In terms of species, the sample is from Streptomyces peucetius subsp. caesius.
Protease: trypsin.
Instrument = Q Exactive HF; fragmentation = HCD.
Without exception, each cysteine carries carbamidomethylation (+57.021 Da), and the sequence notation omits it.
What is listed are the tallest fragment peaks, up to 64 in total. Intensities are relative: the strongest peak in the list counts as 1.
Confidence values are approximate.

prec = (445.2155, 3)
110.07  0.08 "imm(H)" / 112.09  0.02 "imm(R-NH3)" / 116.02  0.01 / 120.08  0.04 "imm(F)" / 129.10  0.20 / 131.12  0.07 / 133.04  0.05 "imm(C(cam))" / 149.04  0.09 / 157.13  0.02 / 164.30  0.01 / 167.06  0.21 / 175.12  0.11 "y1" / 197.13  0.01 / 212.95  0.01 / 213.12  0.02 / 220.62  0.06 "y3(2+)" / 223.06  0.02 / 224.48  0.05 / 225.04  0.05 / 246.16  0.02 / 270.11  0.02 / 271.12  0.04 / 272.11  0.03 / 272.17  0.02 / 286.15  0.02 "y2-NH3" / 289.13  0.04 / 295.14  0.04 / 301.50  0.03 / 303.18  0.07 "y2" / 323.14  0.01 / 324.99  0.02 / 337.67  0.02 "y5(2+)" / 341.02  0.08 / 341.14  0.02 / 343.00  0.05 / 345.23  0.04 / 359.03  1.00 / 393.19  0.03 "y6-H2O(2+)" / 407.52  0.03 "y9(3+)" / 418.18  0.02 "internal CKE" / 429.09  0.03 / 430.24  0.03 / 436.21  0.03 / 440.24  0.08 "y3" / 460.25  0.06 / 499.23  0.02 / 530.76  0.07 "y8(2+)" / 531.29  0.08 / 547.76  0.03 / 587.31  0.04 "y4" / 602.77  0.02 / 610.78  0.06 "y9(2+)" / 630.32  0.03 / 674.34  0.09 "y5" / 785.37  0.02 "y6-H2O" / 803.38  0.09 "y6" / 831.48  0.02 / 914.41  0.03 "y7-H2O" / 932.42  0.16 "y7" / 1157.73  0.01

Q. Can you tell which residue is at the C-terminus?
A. R (arginine).

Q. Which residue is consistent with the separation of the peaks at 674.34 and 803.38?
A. Peak-to-peak difference 129.04; matches glutamate (E), residue mass 129.04.

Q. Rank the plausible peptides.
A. ICKEESFHQR, probability 99%